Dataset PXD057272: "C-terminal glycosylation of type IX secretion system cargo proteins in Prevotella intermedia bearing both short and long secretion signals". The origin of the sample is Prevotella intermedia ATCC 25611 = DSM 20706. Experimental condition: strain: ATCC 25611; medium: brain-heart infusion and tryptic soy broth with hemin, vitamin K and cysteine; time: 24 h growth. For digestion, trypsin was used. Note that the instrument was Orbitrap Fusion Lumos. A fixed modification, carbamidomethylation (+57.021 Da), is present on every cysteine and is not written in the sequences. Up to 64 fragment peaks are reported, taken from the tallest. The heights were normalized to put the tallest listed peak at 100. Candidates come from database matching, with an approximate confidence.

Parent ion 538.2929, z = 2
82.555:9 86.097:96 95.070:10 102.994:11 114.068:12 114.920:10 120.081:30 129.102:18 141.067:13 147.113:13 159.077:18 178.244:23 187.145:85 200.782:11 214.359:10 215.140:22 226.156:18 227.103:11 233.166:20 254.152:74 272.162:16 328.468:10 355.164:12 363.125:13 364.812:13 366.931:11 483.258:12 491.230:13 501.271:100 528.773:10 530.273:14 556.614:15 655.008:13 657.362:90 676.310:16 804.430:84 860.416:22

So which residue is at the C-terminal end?
Lysine, K.

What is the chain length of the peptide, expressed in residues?
11 residues.

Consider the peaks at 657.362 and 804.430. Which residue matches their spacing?
The gap amounts to 147.068; the matching residue is phenylalanine (F) at residue mass 147.068.

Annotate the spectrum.
147.11 = y1 +K; 501.27 = y5; 657.36 = y7 +GV; 804.43 = y8 +F; 159.08 = b2 +GT; 272.16 = b3 +L; 129.10 = y1-H2O; 483.26 = y5-H2O; 141.07 = b2-H2O; 254.15 = b3-H2O; 187.15 = int TL-CO; 215.14 = int TL; 227.10 = int PE; 355.16 = int PEGA; 86.10 = imm L/I; 120.08 = imm F

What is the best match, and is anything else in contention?
#1 GTLFGVPEGAK	99%

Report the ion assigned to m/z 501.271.
At m/z 501.271: y5, corresponding to the last 5 residues (PEGAK), charge 1+.